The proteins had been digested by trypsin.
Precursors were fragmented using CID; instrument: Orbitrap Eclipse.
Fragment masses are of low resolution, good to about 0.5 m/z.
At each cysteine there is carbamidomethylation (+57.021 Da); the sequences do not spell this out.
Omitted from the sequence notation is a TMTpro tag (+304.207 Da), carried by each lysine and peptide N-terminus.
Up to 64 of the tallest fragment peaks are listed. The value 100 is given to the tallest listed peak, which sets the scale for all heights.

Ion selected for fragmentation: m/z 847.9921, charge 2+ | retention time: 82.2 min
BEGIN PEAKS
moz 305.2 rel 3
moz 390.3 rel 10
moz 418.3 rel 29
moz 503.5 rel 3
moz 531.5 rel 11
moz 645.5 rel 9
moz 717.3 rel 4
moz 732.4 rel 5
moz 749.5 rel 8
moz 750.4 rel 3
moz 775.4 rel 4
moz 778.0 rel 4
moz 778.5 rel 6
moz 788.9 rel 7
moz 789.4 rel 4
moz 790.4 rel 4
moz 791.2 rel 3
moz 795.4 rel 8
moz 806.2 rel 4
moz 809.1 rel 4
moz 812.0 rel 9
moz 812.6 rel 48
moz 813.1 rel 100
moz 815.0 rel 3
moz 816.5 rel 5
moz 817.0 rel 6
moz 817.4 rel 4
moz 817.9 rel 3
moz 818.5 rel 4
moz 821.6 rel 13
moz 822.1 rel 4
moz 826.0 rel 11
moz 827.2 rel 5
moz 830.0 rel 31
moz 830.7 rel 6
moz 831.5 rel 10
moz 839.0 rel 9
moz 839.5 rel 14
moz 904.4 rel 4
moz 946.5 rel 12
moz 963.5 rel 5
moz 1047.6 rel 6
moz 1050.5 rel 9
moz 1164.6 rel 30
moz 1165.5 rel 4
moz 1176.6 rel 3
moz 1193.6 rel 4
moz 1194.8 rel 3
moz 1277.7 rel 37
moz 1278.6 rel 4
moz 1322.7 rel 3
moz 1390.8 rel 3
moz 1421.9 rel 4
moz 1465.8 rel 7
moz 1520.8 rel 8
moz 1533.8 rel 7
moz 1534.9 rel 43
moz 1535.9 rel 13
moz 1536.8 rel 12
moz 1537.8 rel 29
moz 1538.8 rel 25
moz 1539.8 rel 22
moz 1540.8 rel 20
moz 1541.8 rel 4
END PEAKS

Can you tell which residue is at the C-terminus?
That is arginine (R).

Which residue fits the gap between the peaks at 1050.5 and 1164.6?
That is a gap of 114.1, so it matches asparagine (N) (residue mass 114.0).

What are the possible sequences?
LINSDVTFQVVR (prob. 99%)

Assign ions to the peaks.
749.5: y6 | 963.5: y8 | 1050.5: y9 | 1164.6: y10 | 1277.7: y11 | 418.3: b1 | 531.5: b2 | 645.5: b3 | 946.5: b6 | 1047.6: b7 | 1322.7: b9 | 1421.9: b10 | 1520.8: b11 | 831.5: y7-NH3 | 1176.6: b8-H2O | 390.3: a1 | 503.5: a2 | 839.0: prec-H2O^2 | 750.4: y6+i | 1165.5: y10+i | 1278.6: y11+i

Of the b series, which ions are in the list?
b1, b2, b3, b6, b7, b9, b10 and b11.